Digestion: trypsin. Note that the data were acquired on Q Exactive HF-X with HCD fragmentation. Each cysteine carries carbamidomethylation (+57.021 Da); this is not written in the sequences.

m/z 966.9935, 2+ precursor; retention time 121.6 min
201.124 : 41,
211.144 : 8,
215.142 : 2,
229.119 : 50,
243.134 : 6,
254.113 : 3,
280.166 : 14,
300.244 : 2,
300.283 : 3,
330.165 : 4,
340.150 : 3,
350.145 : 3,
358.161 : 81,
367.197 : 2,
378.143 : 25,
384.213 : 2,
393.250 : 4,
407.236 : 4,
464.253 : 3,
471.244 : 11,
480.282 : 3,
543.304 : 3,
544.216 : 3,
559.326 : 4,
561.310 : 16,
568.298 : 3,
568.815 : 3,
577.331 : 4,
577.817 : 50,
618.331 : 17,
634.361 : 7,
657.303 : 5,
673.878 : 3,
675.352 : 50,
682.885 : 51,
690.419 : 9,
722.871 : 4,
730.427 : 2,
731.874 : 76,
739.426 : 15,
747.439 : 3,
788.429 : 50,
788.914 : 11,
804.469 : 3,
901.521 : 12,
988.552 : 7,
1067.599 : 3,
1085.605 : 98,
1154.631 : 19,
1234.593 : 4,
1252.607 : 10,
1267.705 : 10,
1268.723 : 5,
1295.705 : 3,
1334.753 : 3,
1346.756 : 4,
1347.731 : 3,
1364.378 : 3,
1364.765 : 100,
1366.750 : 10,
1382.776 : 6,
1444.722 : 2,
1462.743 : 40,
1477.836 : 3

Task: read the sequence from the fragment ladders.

The neutral mass calculated from the precursor m/z 966.9935 and charge 2+ is 1931.972 Da.

From a start of water plus a proton (19.018), the y ions read from the C-terminal end:
y? 407.236: +388.218 = a gap (residues unknown)
y? 464.253: +57.017 = G
y? 561.310: +97.057 = P
y? 618.331: +57.021 = G
y? 675.352: +57.021 = G
y? 788.429: +113.077 = L/I
y? 901.521: +113.092 = L/I
y? 988.552: +87.031 = S
y? 1085.605: +97.053 = P
y? 1252.607: +167.002 = S(+79.97)
y? 1462.743: +210.136 = a gap, perhaps L/I + P
From the last y ion to the intact peptide (MH+): 470.24 = a gap (residues unknown)

For the b series, read from the N-terminus and start from a proton (1.007):
b2 229.119: +228.112 = a gap, perhaps D + L/I, or E + V, or M + P
b3 358.161: +129.042 = E
b4 471.244: +113.083 = L/I
b5 568.298: +97.054 = P

b 568.298 plus y 1252.607 differs from the neutral mass plus two protons by 113.08 = L/I

What the steps support is {228.112}ELPLS(ph)PSLLGGPG{388.218}; they leave the rest open. Mass does not tell L from I, so L stands for either.

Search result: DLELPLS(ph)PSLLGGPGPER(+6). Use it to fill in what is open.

228.112: DL, 228.111 by calculation
388.218: PER(+6), 388.217 by calculation
Peptide mass: 1931.970 Da (calculated).

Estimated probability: 0.99
Marked peaks:
- 407.236: y3+
- 464.253: y4+
- 561.310: y5+
- 618.331: y6+
- 675.352: y7+
- 788.429: y8+
- 901.521: y9+
- 988.552: y10+
- 1085.605: y11+
- 543.304: y11++
- 1252.607: y12+
- 1462.743: y14+
- 731.874: y14++
- 229.119: b2+
- 358.161: b3+
- 471.244: b4+
- 568.298: b5+
- 1067.599: y11-H2O+
- 1154.631: y12-H3PO4+
- 1234.593: y12-H2O+
- 577.817: y12-H3PO4++
- 1267.705: y13-H3PO4+
- 634.361: y13-H3PO4++
- 1364.765: y14-H3PO4+
- 1444.722: y14-H2O+
- 682.885: y14-H3PO4++
- 722.871: y14-H2O++
- 1477.836: y15-H3PO4+
- 739.426: y15-H3PO4++
- 340.150: b3-H2O+
- 201.124: a2+
- 330.165: a3+
- 211.144: internal-LP
- 243.134: internal-LE
- 378.143: internal-PLS(ph)